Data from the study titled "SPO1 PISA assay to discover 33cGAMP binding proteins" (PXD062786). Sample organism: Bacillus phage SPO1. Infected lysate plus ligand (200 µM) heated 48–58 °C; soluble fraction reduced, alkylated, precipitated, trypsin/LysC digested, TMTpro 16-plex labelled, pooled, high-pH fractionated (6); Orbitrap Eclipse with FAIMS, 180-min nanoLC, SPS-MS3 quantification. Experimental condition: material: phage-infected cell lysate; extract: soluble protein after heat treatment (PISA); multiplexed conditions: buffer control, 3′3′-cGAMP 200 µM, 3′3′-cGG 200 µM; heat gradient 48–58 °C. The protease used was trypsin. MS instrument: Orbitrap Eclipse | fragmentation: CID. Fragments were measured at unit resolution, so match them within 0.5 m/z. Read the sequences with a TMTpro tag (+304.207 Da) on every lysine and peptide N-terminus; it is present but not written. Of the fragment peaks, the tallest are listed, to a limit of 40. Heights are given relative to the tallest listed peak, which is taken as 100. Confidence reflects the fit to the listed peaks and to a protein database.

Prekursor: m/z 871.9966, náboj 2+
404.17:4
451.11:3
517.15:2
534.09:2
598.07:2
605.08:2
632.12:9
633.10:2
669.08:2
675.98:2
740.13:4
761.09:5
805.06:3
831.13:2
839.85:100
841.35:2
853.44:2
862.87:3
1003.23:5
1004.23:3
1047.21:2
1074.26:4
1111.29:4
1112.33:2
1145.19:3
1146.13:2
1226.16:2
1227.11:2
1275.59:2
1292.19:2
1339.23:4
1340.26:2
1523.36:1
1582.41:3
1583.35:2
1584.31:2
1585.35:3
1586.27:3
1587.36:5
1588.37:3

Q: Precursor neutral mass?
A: 1741.979 Da = 2 × (m/z − 1.00728).

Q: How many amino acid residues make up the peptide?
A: Length: 10 residues.

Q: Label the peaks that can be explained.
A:
* 451.11 = y_1
* 598.07 = y_2
* 669.08 = y_3
* 740.13 = y_4
* 1111.29 = y_7
* 1339.23 = y_9
* 404.17 = b_1
* 517.15 = b_2
* 632.12 = b_3
* 761.09 = b_4
* 1003.23 = b_6
* 1074.26 = b_7
* 1145.19 = b_8
* 862.87 = parent-H2O^2
* 633.10 = b_3 isotope
* 1004.23 = b_6 isotope
* 1112.33 = y_7 isotope
* 1146.13 = b_8 isotope
* 1340.26 = y_9 isotope

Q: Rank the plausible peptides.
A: VIDEIEAAM(ox)K
Reliability: 0.99

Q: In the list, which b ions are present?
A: b1, b2, b3, b4, b6, b7 and b8.

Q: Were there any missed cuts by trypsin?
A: No, none.

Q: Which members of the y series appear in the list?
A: y1, y2, y3, y4, y7 and y9.

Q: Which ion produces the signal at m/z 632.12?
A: Ion b_3 is the peak at m/z 632.12: the first 3 residues (VID), charge 1+.